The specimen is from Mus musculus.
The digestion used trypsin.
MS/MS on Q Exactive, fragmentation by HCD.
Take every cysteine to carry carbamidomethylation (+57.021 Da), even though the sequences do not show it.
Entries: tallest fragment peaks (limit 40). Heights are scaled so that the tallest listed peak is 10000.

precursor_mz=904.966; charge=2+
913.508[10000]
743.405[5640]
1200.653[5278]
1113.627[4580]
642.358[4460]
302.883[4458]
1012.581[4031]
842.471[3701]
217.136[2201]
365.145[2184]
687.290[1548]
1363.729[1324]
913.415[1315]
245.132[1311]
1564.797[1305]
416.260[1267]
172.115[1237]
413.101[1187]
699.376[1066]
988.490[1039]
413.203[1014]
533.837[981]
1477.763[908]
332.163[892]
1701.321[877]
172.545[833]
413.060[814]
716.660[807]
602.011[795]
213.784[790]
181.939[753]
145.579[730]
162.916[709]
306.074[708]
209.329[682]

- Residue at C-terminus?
  R, arginine.

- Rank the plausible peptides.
  * MLSNYSTVAVTPEIQR | confident

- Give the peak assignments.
  y8 at 913.508, y6 at 743.405, y11 at 1200.653, y10 at 1113.627, y5 at 642.358, y9 at 1012.581, y7 at 842.471, a2 at 217.136, internal SNY at 365.145, y12 at 1363.729, b2 at 245.132, y14 at 1564.797, y3 at 416.260, y13 at 1477.763, b3 at 332.163

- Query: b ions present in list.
  b2 and b3.